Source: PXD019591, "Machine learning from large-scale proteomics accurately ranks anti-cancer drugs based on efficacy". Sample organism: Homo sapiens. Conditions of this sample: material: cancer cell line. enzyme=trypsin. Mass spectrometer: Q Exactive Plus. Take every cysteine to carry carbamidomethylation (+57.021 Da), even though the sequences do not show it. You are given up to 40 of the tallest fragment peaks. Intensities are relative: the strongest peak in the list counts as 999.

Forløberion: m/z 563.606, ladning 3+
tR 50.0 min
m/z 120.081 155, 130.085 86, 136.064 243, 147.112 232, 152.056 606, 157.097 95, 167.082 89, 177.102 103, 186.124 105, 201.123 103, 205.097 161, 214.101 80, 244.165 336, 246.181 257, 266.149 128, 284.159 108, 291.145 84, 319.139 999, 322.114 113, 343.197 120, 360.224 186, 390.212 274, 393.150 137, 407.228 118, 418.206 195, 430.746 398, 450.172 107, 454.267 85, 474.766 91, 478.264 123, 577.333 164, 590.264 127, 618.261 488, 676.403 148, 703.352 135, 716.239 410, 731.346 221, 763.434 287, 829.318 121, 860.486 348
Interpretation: S[Phospho]DHAGPAIPSVVAYPK [99%]
Elemental formula: C73H114N19O25P; Calculated monoisotopic mass: 1687.7971 Da; Intensity explained: 50%; Cleavages seen: 9 of 15; Protein match: MAP/microtubule affinity-regulating kinase 3 (MARK3, P27448); Residues: 419-434; Termini: one end was not made by the enzyme
Peak identities:
  147.112 y1
  244.165 y2
  407.228 y3
  478.264 y4
  577.333 y5
  676.403 y6
  763.434 y7
  860.486 y8
  430.746 y8 2+
  716.239 b7
  829.318 b8
  130.085 y1-NH3
  322.114 b3-H3PO4
  393.150 b4-H3PO4
  450.172 b5-H3PO4
  618.261 b7-H3PO4
  731.346 b8-H3PO4
  266.149 internal PSV-H2O
  284.159 internal PSV
  454.267 internal PSVVA